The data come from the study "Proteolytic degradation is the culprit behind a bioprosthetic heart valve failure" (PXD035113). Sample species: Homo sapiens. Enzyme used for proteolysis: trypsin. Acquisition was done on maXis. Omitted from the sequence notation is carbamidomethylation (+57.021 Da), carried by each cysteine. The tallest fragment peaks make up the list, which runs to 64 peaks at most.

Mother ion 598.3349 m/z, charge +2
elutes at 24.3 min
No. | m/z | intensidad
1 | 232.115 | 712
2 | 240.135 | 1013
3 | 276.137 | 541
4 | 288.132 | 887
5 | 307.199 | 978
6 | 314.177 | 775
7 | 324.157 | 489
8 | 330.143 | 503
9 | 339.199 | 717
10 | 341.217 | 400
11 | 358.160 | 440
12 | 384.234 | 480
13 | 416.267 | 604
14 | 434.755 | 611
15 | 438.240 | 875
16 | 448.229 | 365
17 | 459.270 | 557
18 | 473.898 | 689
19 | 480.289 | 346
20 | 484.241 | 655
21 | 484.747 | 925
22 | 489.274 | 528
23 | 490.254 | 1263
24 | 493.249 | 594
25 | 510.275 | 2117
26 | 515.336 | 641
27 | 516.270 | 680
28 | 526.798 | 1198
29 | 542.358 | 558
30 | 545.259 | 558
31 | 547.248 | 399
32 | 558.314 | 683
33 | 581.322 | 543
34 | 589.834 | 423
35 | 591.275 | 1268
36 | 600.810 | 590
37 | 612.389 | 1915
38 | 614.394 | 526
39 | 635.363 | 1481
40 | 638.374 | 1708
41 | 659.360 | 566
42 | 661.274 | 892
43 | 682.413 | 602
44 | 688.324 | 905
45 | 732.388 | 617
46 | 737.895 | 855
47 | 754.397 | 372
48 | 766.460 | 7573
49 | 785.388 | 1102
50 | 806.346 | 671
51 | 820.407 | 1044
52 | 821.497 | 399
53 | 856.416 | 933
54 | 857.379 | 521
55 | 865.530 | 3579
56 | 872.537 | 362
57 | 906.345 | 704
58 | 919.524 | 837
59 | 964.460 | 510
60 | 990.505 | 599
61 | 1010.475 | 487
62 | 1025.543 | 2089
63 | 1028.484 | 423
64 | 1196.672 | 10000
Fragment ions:
416.267 y3 +QLR
515.336 y4 +V
612.389 y5 +P
766.460 y7 +AT(-h2o)
865.530 y8 +V
1025.543 y9 +C
589.834 precursor-NH3(2+)
Sequence: GLCVAT(-h2o)PVQLR, 0.90
PTMs: dehydration on T6
Molecular formula: C52H90N16O14S
Matched intensity: 25%
Bonds covered: 6 of 10
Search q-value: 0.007
Observed mass: 1194.655 Da
Residues the ladder does not order: G1-L2, A5-T6, Q9-R11